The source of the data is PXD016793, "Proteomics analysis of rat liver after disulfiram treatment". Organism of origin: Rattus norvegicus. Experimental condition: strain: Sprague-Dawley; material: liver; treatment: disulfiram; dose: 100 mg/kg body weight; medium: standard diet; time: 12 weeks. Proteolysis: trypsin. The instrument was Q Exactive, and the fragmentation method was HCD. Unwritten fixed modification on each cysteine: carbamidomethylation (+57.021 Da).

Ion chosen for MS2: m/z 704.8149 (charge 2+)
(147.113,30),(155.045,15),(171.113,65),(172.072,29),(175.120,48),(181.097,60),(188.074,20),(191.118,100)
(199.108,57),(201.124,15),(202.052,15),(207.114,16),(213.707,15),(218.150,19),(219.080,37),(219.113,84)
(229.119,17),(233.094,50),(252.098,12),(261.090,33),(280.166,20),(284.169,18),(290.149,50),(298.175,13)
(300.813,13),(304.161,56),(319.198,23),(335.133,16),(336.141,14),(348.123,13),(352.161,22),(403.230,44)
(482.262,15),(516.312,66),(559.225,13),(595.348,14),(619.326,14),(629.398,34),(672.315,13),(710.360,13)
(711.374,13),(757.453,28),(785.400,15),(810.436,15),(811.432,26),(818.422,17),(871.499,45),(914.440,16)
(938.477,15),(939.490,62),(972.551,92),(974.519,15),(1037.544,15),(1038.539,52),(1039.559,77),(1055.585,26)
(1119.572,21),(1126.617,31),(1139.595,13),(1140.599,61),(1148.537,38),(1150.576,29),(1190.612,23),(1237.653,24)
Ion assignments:
y1 +K 147.11
y2 +H 284.17
y4 +CD 559.23
y5 +L 672.32
y6 +L 785.40
y7 +E 914.44
y9 +SF 1148.54
b2 +ME 261.09
b3 +S 348.12
a2 233.09
Peptide call: MESFELLCDHK
Conf.: 90%
Close rivals: nothing close
Modified residues: only the fixed ones
Calculated monoisotopic mass: 1407.6163 Da
Error: -0.7 ppm
Cleavages seen: 8 of 10
Measured neutral mass: 1407.615 Da
Likely also present: AFAM(+15.99)TNQILVER, charge 2, m/z 704.87; its peaks: y1 175.12, b2 219.11, b3 290.15, y2 304.16, y3 403.23, y4 516.31, y5 629.40, y6 757.45, y7 871.50, y8 972.55, y10 1190.61